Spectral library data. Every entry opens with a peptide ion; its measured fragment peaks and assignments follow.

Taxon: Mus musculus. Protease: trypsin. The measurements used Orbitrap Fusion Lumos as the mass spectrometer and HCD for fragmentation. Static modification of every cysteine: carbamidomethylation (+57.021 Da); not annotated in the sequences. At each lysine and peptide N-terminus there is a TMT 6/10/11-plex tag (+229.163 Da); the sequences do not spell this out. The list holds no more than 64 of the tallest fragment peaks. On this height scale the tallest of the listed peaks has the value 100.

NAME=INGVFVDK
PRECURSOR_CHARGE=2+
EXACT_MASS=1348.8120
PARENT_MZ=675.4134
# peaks
(120.081,3) (immonium F)
(173.149,6)
(176.160,4)
(178.197,3)
(178.203,30)
(186.153,4)
(188.160,3)
(230.170,100) (tag ion)
(271.140,4) (NGV internal)
(313.244,2)
(315.259,30) (a1)
(343.254,25) (b1)
(376.276,53) (y1)
(388.240,3)
(429.302,2) (a2)
(433.297,5)
(457.298,9) (b2)
(486.325,3) (a3)
(490.319,4)
(491.303,11) (y2)
(505.320,2)
(514.319,14) (b3)
(520.329,3)
(529.334,2)
(551.304,3)
(585.393,20) (a4)
(587.372,9)
(590.371,11) (y3)
(607.362,7)
(613.387,18) (b4)
(622.340,9)
(643.421,3)
(643.816,2)
(644.361,19)
(666.405,3) (prec-H2O^2)
(666.901,5) (prec-NH3^2)
(688.366,3)
(706.430,10)
(732.461,4) (a5)
(735.424,5)
(737.439,21) (y4)
(743.427,3) (b5-NH3)
(760.456,19) (b5)
(792.445,3)
(821.458,6)
(830.458,2)
(831.529,3) (a6)
(836.508,5) (y5)
(849.466,12)
(859.524,6) (b6)
(893.529,10) (y6)
(962.547,2)
(974.550,23) (b7)
(990.547,3) (y7-NH3)
(992.559,4)
(1007.568,14) (y7)
(1018.541,3)
(1120.648,6)
(1176.665,3)
(1177.678,6)
(1191.685,10)
(1192.687,15)
(1194.699,24)
(1195.698,27)
Estimated confidence: 99%

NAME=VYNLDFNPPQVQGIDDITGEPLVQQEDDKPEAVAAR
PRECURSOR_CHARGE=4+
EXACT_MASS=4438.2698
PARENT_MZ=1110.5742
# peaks
(120.081,7) (immonium F)
(138.055,4)
(175.119,7) (y1)
(178.198,4)
(178.204,16)
(183.149,4) (PL-CO internal)
(211.144,4) (PL internal)
(212.139,5)
(226.119,8) (PQ internal)
(230.170,15) (tag ion)
(301.244,4) (a1)
(323.172,20) (PPQ internal)
(329.239,13) (b1)
(376.276,5)
(394.245,7)
(422.240,13) (PPQV internal)
(439.267,4)
(487.299,7) (y5)
(492.303,9) (b2)
(535.830,17) (y8^2)
(550.299,13) (PPQVQ internal)
(593.344,5) (y9^2)
(606.346,18) (b3)
(607.321,4) (PPQVQG internal)
(691.434,4) (a4)
(713.395,16) (y7)
(719.430,13) (b4)
(834.456,63) (b5)
(843.435,4) (y13^2)
(843.938,5) (y13^2 iso1)
(892.970,4) (y14^2)
(950.460,7)
(953.530,7) (a6)
(981.525,33) (b6)
(998.040,28) (y16^2)
(998.542,41) (y16^2 iso1)
(1050.547,11)
(1067.573,15) (a7)
(1070.652,32) (y8)
(1077.555,5) (b7-H2O)
(1078.545,12) (b7-NH3)
(1091.073,13) (y18^2)
(1095.568,100) (b7)
(1115.575,4) (y29^3)
(1115.912,16)
(1141.595,13) (y19^2)
(1185.679,12) (y9)
(1198.137,5) (y20^2)
(1198.639,10) (y20^2 iso1)
(1256.153,9)
(1275.665,4)
(1300.705,4) (y10)
(1313.163,6) (y22^2)
(1398.718,10)
(1429.749,4) (y11)
(1430.749,5) (y11 iso1)
(1454.239,9)
(1557.806,5) (y12)
(1668.843,6) (y13-NH3)
(1685.862,5) (y13)
(1686.867,6) (y13 iso1)
(1785.938,4)
(1995.073,5) (y16)
(1996.070,7) (y16 iso1)
Estimated confidence: 99%

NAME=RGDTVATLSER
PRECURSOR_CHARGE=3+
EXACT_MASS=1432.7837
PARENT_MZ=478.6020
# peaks
(120.081,6)
(136.075,30)
(158.092,8) (y1-NH3)
(175.119,31) (y1)
(178.201,46)
(178.207,7)
(187.071,7)
(201.123,8)
(230.170,43) (tag ion)
(231.155,7)
(233.092,13)
(243.671,21)
(275.125,11)
(279.663,63) (b3^2)
(308.174,9)
(330.187,11) (b4^2)
(330.689,18)
(347.703,13)
(365.724,7)
(366.225,11)
(370.256,8)
(374.166,7) (y3-NH3)
(374.727,46)
(376.275,70)
(379.702,11) (y7-NH3^2)
(383.240,7)
(391.193,12) (y3)
(398.251,38)
(415.742,11)
(417.199,11)
(433.297,11)
(447.312,13)
(457.259,8)
(463.307,77)
(465.763,9) (b7^2)
(469.324,27)
(472.932,6)
(490.318,7)
(497.319,33)
(504.277,14) (y4)
(514.346,10)
(523.344,8)
(541.292,11) (b3-NH3)
(560.324,14)
(578.334,100)
(580.262,18)
(583.366,11)
(587.370,7)
(588.318,7)
(588.373,7)
(605.325,24) (y5)
(611.362,89)
(642.341,13) (b4-NH3)
(666.404,22)
(676.362,23) (y6)
(677.403,20)
(679.331,8)
(687.387,11)
(694.400,8)
(758.397,20) (y7-NH3)
(775.430,7) (y7)
(793.374,12)
(876.478,13) (y8)
(877.480,23)
Estimated confidence: 99%

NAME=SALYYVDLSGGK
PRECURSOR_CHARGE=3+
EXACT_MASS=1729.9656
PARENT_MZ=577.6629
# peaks
(120.081,3)
(136.076,45) (immonium Y)
(178.199,2)
(178.206,2)
(201.123,7) (LS internal)
(208.097,1)
(215.103,3) (VD internal)
(225.123,3)
(229.118,1) (DL internal)
(230.170,16) (tag ion)
(235.144,4) (YV-CO internal)
(242.150,11)
(263.139,2) (YV internal)
(283.144,3)
(299.139,2) (YY-CO internal)
(311.139,3)
(316.150,1) (DLS internal)
(317.202,3) (b1)
(327.134,1) (YY internal)
(360.245,2) (a2)
(376.276,20) (y1)
(378.166,5) (YVD internal)
(388.239,14) (b2)
(405.213,2)
(424.224,1)
(433.297,16) (y2)
(473.328,6) (a3)
(477.324,2)
(489.316,2)
(489.360,12)
(490.319,50) (y3)
(501.323,50) (b3)
(559.340,3) (y4-H2O)
(587.336,1)
(602.444,8)
(636.392,11) (a4)
(663.385,2)
(664.386,100) (b4)
(672.424,1) (y5-H2O)
(690.434,9) (y5)
(749.512,5)
(750.515,8)
(787.451,2) (y6-H2O)
(799.455,9) (a5)
(805.461,15) (y6)
(826.448,1)
(827.449,52) (b5)
(898.523,1) (a6)
(904.530,2) (y7)
(912.575,4)
(913.578,13)
(926.517,6) (b6)
(969.559,1)
(1024.610,1)
(1041.544,45) (b7)
Estimated confidence: 99%

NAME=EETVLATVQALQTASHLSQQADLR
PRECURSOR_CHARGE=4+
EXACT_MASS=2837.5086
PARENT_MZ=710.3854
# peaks
(155.081,5)
(157.133,3)
(172.108,3) (QA-CO internal)
(173.128,5)
(175.119,7) (y1)
(178.203,15)
(200.103,5) (QA internal)
(212.103,3)
(225.098,3) (SH internal)
(226.155,3)
(228.134,5) (VQ internal)
(230.170,3) (tag ion)
(242.150,4) (LQ internal)
(268.166,9)
(288.203,50) (y2)
(296.161,3)
(299.172,3) (VQA internal)
(313.187,6) (QAL internal)
(359.213,3) (b1)
(376.276,3)
(401.232,6)
(403.230,4) (y3)
(436.751,4)
(474.268,4) (y4)
(478.269,8)
(488.256,9) (b2)
(513.806,9)
(545.277,4)
(561.308,4) (a3)
(571.293,8) (b3-H2O)
(577.800,3) (y10^2)
(589.304,40) (b3)
(602.326,6) (y5)
(644.346,5)
(660.377,11) (a4)
(663.842,4) (y12^2)
(670.361,10) (b4-H2O)
(688.372,100) (b4)
(718.866,3) (y13-H2O^2)
(719.362,6) (y13-NH3^2)
(730.385,7) (y6)
(773.462,3) (a5)
(784.414,4) (y14^2)
(784.915,6) (y14^2 iso1)
(801.456,52) (b5)
(817.417,39) (y7)
(819.933,7) (y15^2)
(820.433,8) (y15^2 iso1)
(872.493,29) (b6)
(875.453,8) (y16-NH3^2)
(884.462,4)
(929.515,4)
(930.501,28) (y8)
(955.530,36) (b7-H2O)
(973.541,13) (b7)
(1039.481,3)
(1054.599,5) (b8-H2O)
(1067.560,16) (y9)
(1154.592,21) (y10)
(1225.629,14) (y11)
(1326.677,17) (y12)
(1437.718,5) (y13-NH3)
(1454.735,7) (y13)
(1568.827,3)
Estimated confidence: 99%